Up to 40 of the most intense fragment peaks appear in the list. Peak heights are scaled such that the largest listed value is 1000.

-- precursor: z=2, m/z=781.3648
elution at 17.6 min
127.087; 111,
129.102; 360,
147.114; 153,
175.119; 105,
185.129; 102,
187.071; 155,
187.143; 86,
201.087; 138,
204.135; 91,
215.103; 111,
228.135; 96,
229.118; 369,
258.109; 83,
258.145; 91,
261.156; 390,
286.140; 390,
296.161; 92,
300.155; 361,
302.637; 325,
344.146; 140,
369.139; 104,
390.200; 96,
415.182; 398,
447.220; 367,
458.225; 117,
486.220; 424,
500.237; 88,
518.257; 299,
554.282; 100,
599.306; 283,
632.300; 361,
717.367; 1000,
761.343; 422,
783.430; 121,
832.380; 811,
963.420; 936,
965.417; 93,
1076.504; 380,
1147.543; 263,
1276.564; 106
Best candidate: ADVEALMAENAGEGGK
Chance of being right: 99%
PTMs: none
Bonds covered: 14 of 15
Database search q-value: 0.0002
Protein's organism: Brachypodium distachyon
Order not fixed by the main ion series: A1-D2
What each peak is: y1-H2O 129.102; y1 147.114; internal AL 185.129; b2 187.071; internal EA 201.087; y2 204.135; internal DV 215.103; internal VE 229.118; internal AGE 258.109; a3 258.145; y3 261.156; b3 286.140; internal VEA 300.155; internal DVE 344.146; y4 390.200; b4 415.182; y5 447.220; a5 458.225; b5 486.220; y6 518.257; b6 599.306; y7 632.300; y8 761.343; y9 832.380; y10 963.420; y11 1076.504; y12 1147.543

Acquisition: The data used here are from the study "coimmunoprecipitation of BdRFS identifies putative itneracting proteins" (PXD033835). Organism of origin: Brachypodium distachyon. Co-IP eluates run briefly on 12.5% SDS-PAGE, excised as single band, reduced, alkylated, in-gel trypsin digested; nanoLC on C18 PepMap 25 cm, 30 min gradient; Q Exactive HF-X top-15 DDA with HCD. The sample: material: leaf; health: healthy; extract: co-immunoprecipitation eluate, in-gel trypsin digest. Digestion of the proteins employed trypsin. Note that fragmentation was by HCD.